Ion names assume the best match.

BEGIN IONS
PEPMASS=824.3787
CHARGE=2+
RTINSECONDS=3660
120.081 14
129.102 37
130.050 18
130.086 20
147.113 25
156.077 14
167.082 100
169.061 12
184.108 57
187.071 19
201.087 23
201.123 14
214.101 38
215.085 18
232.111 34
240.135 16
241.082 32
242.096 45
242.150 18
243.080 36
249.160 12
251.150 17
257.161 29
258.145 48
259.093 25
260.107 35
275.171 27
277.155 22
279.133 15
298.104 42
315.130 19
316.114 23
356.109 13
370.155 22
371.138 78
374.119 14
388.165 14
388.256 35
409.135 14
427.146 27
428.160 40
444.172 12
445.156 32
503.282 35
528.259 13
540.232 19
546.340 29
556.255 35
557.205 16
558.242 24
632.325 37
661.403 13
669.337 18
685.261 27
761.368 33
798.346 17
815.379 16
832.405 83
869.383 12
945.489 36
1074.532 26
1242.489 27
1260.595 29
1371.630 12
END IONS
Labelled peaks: 832.41: y7; 371.14: b3-NH3; 258.15: y2-NH3; 242.10: b2-H2O; 298.10: internal GEE-H2O; 428.16: b4-NH3; 129.10: y1-H2O; 632.33: y5; 945.49: y8; 243.08: b2-NH3; 503.28: y4; 260.11: b2; 388.26: y3; 232.11: a2; 761.37: y6; 445.16: internal AEED; 241.08: internal EE-H2O; 257.16: y2-H2O; 1260.60: y11; 685.26: b6-H2O; 275.17: y2; 1242.49: b11-H2O; 1074.53: y9; 147.11: y1; 259.09: internal EE; 316.11: internal GEE; 201.09: internal AE; 370.16: b3-H2O; 130.09: y1-NH3; 315.13: internal QGE; 187.07: internal GE; 242.15: internal LQ; 798.35: b7-H2O; 557.21: b5-NH3; 815.38: precursor-H2O++; 374.12: internal EED; 388.17: b3; 356.11: internal EED-H2O; 169.06: internal GE-H2O; 444.17: internal QGEE; 869.38: b8-H2O; 1371.63: y12-NH3
ID: QMQGEEIAEEDLQK (confidence 0.99)
PTMs: none; Precursor error: -1.8 ppm; Intensity explained: 69%; Source protein: UPF0342 protein SAV1845 (SAV1845, Q99T33); Protein's organism: Staphylococcus aureus; Neutral mass: 1646.743 Da; Residues the ladder does not order: Q1-M2, G4-E5

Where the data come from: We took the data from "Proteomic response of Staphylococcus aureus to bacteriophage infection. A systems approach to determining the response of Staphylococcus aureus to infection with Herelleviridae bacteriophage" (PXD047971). The sample originates from Staphylococcus aureus. The sample: strain: SA191REV (sequence type 239); material: cells; medium: LB. Proteins were proteolysed with trypsin. Instrument | Q Exactive HF.